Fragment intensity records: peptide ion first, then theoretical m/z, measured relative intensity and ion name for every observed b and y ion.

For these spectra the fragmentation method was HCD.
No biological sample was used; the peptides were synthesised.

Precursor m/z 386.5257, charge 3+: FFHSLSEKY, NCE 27
182.081 / 30 (y(1))
216.605 / 5 (b(3)^2+)
260.121 / 6 (b(4)^2+)
263.629 / 5 (y(4)^2+)
310.176 / 37 (y(2))
320.171 / 2 (y(5)^2+)
432.203 / 59 (b(3))
432.217 / 59 (y(7)^2+)
439.219 / 10 (y(3))
488.748 / 8 (b(8)^2+)
505.751 / 100 (y(8)^2+)
519.235 / 17 (b(4))
526.251 / 59 (y(4))
632.319 / 3 (b(5))
639.335 / 11 (y(5))
719.351 / 3 (b(6))
726.367 / 48 (y(6))
848.394 / 1 (b(7))
863.426 / 2 (y(7))

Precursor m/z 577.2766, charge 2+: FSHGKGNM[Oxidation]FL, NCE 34
132.102 / 31 (y(1))
235.108 / 40 (b(2))
279.170 / 74 (y(2))
363.186 / 29 (y(6)^2+)
372.167 / 74 (b(3))
429.188 / 27 (b(4))
438.195 / 40 (b(8)^2+)
460.226 / 100 (y(8)^2+)
503.742 / 49 (y(9)^2+)
511.729 / 29 (b(9)^2+)
614.305 / 12 (b(6))
728.347 / 40 (b(7))
782.387 / 76 (y(7))
875.383 / 38 (b(8))
919.445 / 36 (y(8))

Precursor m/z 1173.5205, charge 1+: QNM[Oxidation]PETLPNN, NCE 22
344.156 / 7 (y(3))
457.241 / 3 (y(4))
616.240 / 5 (b(5))
717.287 / 4 (b(6))
784.384 / 18 (y(7))
830.371 / 100 (b(7))
931.419 / 3 (y(8))
1041.467 / 5 (b(9))

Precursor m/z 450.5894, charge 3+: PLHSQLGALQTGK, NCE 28
147.113 / 6 (y(1))
204.134 / 9 (y(2))
211.144 / 2 (b(2))
218.121 / 2 (b(4)^2+)
273.666 / 12 (y(5)^2+)
282.150 / 47 (b(5)^2+)
305.182 / 28 (y(3))
309.184 / 4 (y(6)^2+)
337.695 / 3 (y(7)^2+)
338.692 / 10 (b(6)^2+)
348.203 / 9 (b(3))
367.203 / 13 (b(7)^2+)
402.722 / 9 (b(8)^2+)
433.241 / 30 (y(4))
435.235 / 7 (b(4))
459.264 / 4 (b(9)^2+)
523.293 / 1 (b(10)^2+)
546.325 / 44 (y(5))
563.294 / 47 (b(5))
570.312 / 4 (y(11)^2+)
617.362 / 32 (y(6))
626.854 / 5 (y(12)^2+)
674.383 / 100 (y(7))
676.378 / 9 (b(6))
733.399 / 11 (b(7))
787.467 / 17 (y(8))
804.436 / 16 (b(8))
917.520 / 2 (b(9))
1002.558 / 1 (y(10))

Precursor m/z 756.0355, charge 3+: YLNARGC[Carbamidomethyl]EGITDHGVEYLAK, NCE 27
147.113 / 63 (y(1))
218.150 / 56 (y(2))
277.155 / 16 (b(2))
458.748 / 63 (y(8)^2+)
494.297 / 30 (y(4))
511.230 / 23 (b(9)^2+)
516.261 / 26 (y(9)^2+)
566.785 / 44 (y(10)^2+)
618.296 / 12 (b(11)^2+)
651.838 / 20 (y(12)^2+)
744.338 / 53 (b(13)^2+)
772.849 / 17 (b(14)^2+)
779.430 / 65 (y(7))
886.905 / 89 (b(16)^2+)
916.489 / 18 (y(8))
968.436 / 100 (b(17)^2+)
995.476 / 34 (y(18)^2+)
1021.452 / 37 (b(9))
1024.978 / 75 (b(18)^2+)
1031.516 / 19 (y(9))
1060.497 / 68 (b(19)^2+)
1132.563 / 31 (y(10))
1134.536 / 27 (b(10))
1235.584 / 18 (b(11))
1350.611 / 33 (b(12))

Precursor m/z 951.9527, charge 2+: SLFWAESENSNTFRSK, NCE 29
147.113 / 8 (y(1))
201.123 / 32 (b(2))
348.192 / 50 (b(3))
390.246 / 15 (y(3))
534.271 / 22 (b(4))
537.314 / 13 (y(4))
585.281 / 8 (y(10)^2+)
605.308 / 14 (b(5))
638.362 / 12 (y(5))
685.321 / 18 (y(12)^2+)
734.351 / 8 (b(6))
752.405 / 11 (y(6))
778.360 / 65 (y(13)^2+)
839.437 / 17 (y(7))
851.895 / 81 (y(14)^2+)
953.480 / 38 (y(8))
1082.522 / 30 (y(9))
1169.555 / 74 (y(10))
1298.597 / 85 (y(11))
1369.634 / 100 (y(12))
1555.714 / 35 (y(13))
1702.782 / 10 (y(14))

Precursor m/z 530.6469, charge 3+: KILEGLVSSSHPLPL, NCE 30
132.102 / 3 (y(1))
229.155 / 100 (y(2))
242.186 / 3 (b(2))
327.713 / 1 (b(6)^2+)
355.270 / 3 (b(3))
377.247 / 1 (b(7)^2+)
419.227 / 3 (y(8)^2+)
420.763 / 4 (b(8)^2+)
439.292 / 6 (y(4))
468.761 / 2 (y(9)^2+)
484.313 / 4 (b(4))
541.334 / 22 (b(5))
576.325 / 30 (b(11)^2+)
624.851 / 16 (b(12)^2+)
654.419 / 81 (b(6))
663.382 / 8 (y(6))
681.393 / 89 (b(13)^2+)
729.919 / 2 (b(14)^2+)
750.414 / 15 (y(7))
753.487 / 16 (b(7))
837.446 / 53 (y(8))
840.519 / 1 (b(8))
936.515 / 6 (y(9))
1014.583 / 3 (b(10))
1151.642 / 3 (b(11))

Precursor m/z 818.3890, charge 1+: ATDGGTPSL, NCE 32
132.102 / 1 (y(1))
173.092 / 3 (b(2))
219.134 / 11 (y(2))
288.119 / 2 (b(3))
316.187 / 100 (y(3))
345.140 / 3 (b(4))
402.162 / 7 (b(5))
417.234 / 8 (y(4))
503.210 / 13 (b(6))
646.304 / 1 (y(7))
687.294 / 1 (b(8))

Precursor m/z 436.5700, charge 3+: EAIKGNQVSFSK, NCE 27
147.113 / 7 (y(1))
191.110 / 1 (y(3)^2+)
201.087 / 2 (b(2))
234.145 / 27 (y(2))
234.626 / 3 (y(4)^2+)
284.160 / 1 (y(5)^2+)
314.171 / 1 (b(3))
348.190 / 2 (y(6)^2+)
371.198 / 1 (b(7)^2+)
381.213 / 23 (y(3))
468.245 / 100 (y(4))
497.769 / 13 (y(9)^2+)
537.783 / 1 (b(10)^2+)
554.311 / 9 (y(10)^2+)
567.314 / 23 (y(5))
589.830 / 3 (y(11)^2+)
695.372 / 2 (y(6))
741.389 / 3 (b(7))
809.415 / 1 (y(7))
866.437 / 4 (y(8))
994.532 / 1 (y(9))

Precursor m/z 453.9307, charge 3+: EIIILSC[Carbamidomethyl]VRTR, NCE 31
175.119 / 8 (y(1))
243.134 / 9 (b(2))
346.187 / 3 (y(5)^2+)
356.218 / 1 (b(3))
389.703 / 26 (y(6)^2+)
446.245 / 100 (y(7)^2+)
502.787 / 85 (y(8)^2+)
559.329 / 79 (y(9)^2+)
615.871 / 1 (y(10)^2+)
778.399 / 3 (y(6))
891.483 / 1 (y(7))

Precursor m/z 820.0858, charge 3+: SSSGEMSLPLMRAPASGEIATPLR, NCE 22
385.256 / 2 (y(3))
486.303 / 2 (y(4))
556.309 / 6 (y(11)^2+)
557.341 / 6 (y(5))
579.208 / 3 (b(6))
638.805 / 2 (b(12)^2+)
666.240 / 1 (b(7))
669.878 / 8 (y(13)^2+)
674.323 / 7 (b(13)^2+)
722.850 / 1 (b(14)^2+)
735.398 / 5 (y(14)^2+)
758.368 / 4 (b(15)^2+)
779.324 / 14 (b(8))
791.940 / 3 (y(15)^2+)
801.884 / 4 (b(16)^2+)
830.395 / 2 (b(17)^2+)
840.467 / 100 (y(16)^2+)
856.489 / 4 (y(8))
894.916 / 2 (b(18)^2+)
897.009 / 8 (y(17)^2+)
940.525 / 15 (y(18)^2+)
943.521 / 5 (y(9))
951.458 / 2 (b(19)^2+)
986.977 / 2 (b(20)^2+)
1014.558 / 13 (y(10))
1111.611 / 6 (y(11))
1347.640 / 2 (b(13))

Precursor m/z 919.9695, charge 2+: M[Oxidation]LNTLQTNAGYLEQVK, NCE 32
147.113 / 20 (y(1))
246.181 / 24 (y(2))
261.127 / 100 (b(2))
374.240 / 32 (y(3))
375.170 / 49 (b(3))
476.217 / 45 (b(4))
589.301 / 10 (b(5))
717.360 / 6 (b(6))
779.430 / 20 (y(6))
836.451 / 63 (y(7))
907.488 / 40 (y(8))
1021.531 / 40 (y(9))
1122.579 / 85 (y(10))
1250.638 / 56 (y(11))
1336.657 / 24 (b(12))
1363.722 / 28 (y(12))
1464.769 / 25 (y(13))
1578.812 / 18 (y(14))

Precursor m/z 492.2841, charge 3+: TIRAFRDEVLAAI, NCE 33
132.102 / 32 (y(1))
203.139 / 11 (y(2))
215.139 / 1 (b(2))
274.176 / 1 (y(3))
371.240 / 2 (b(3))
373.227 / 1 (b(6)^2+)
430.741 / 9 (b(7)^2+)
495.262 / 11 (b(8)^2+)
544.796 / 17 (b(9)^2+)
601.338 / 47 (b(10)^2+)
636.857 / 100 (b(11)^2+)
672.375 / 58 (b(12)^2+)